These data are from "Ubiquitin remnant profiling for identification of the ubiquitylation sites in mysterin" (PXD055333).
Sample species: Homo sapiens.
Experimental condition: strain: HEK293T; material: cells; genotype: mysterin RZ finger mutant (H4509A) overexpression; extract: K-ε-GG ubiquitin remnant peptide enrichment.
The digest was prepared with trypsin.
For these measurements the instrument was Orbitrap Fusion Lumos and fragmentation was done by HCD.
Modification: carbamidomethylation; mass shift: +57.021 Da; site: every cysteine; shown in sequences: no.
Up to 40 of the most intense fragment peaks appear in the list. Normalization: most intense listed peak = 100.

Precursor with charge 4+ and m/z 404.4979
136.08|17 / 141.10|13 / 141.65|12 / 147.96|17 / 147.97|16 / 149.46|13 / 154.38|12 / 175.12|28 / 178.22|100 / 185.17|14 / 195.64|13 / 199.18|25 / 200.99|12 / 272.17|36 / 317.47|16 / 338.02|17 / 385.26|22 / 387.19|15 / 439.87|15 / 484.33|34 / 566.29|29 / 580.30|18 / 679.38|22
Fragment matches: y1 +R (175.12), y2 +P (272.17), y3 +I (385.26), y4 +V (484.33), b5 (566.29), b6 +I (679.38), a2 (185.17)
Leading candidate: IVTHDIPIK(gg)VIPR, probability 99%
PTMs: a diglycine remnant of ubiquitin on K9
Monoisotopic mass: 1613.9617 Da
Intensity explained: 36%
Bond coverage: 6 of 12
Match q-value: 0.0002
Order not shown by the fragments: I1-D5, P7-K9